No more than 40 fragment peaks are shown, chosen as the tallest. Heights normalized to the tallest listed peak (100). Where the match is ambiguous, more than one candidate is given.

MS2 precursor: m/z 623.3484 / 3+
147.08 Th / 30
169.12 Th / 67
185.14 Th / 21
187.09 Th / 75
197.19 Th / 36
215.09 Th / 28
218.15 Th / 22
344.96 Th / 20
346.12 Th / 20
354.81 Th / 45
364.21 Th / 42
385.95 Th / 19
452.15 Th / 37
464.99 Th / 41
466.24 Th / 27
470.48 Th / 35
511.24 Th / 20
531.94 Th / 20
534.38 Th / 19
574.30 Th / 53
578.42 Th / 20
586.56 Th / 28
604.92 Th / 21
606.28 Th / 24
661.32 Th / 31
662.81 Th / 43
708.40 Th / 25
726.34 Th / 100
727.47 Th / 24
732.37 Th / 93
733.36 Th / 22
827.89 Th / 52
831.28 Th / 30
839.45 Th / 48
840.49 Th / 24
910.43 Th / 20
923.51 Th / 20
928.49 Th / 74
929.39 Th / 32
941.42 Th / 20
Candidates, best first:
1) KGLASPTAITPVASPIC[+57.0215]GK (near certain)
Modifications: carbamidomethylation on C17
Molecular formula: C82H142N22O25S
Mass error: -0.2 ppm
Share of listed intensity explained: 54%
Backbone bonds with an ion: 9 of 18
Protein match: Supervillin (SVIL, O95425)
Protein positions: 1221-1239
Species: Homo sapiens
Peak annotations: 726.34 -> b8, 732.37 -> y7, 928.49 -> y9, 169.12 -> b2-NH3, 574.30 -> y5, 839.45 -> b9, 364.21 -> y3, 464.99 -> y9(2+), 929.39 -> y9 13C, 661.32 -> y6, 147.08 -> y1, 831.28 -> y8, 708.40 -> b8-H2O, 840.49 -> b9 13C, 727.47 -> b8 13C, 733.36 -> y7 13C, 910.43 -> y9-H2O, 923.51 -> b10-NH3

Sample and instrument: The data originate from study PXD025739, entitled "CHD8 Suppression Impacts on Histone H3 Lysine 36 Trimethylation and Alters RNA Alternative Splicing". Species of origin: Homo sapiens. Experimental condition: strain: iPSC-derived neural progenitor line GM8330-8; material: nuclear fraction; treatment: CHD8 immunoprecipitation (antibody NB100-60418, C-terminal); extract: co-immunoprecipitate, in-gel trypsin digest. Proteolytic enzyme: trypsin. Spectra were recorded on Orbitrap Fusion using HCD fragmentation. Expect fragment mass errors of up to 0.5 m/z.